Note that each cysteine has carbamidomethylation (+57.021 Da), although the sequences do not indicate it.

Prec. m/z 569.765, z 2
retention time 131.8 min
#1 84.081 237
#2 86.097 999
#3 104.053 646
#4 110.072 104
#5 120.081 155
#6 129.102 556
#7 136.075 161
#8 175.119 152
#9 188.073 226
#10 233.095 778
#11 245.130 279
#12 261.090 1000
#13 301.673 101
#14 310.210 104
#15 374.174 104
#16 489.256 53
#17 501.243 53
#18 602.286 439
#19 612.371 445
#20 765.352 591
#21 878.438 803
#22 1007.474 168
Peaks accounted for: b2 (261.090), Imm-L/I (86.097), y6 (878.438), a2 (233.095), Imm-M (104.053), y5 (765.352), y4 (602.286), y7 (1007.474), Imm-Y (136.075), y1 (175.119), b3 (374.174), y3 (501.243)
Proposed peptide: MELYTYYR
Reliability: 0.99
Other contenders: none found
Formula: C53H75N11O15S | Calculated monoisotopic mass: 1137.5165 Da | Explained intensity: 72% | Cleavages seen: 6 of 7 | Source protein: Maleylacetoacetate isomerase (hmgC, Q88E49) | Precursor neutral mass: 1137.515 Da | Order not fixed by the main ion series: none

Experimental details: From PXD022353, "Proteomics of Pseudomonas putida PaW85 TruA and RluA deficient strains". This one is from Pseudomonas putida KT2440. The study asks how loss of the tRNA pseudouridine synthases TruA or RluA changes the proteome of Pseudomonas putida, in relation to an elevated mutation frequency. Wild-type, truA deletion and rluA deletion strains were grown in three independent cultures each to mid-log phase and compared by label-free whole-cell proteomics. Experimental condition: strain: PaW85 (KT2440 isogenic); material: whole cells; genotype: truA deletion; medium: M9 glucose + casamino acids; time: mid-log phase. The protease here was trypsin. The measurements were made on LTQ Orbitrap XL.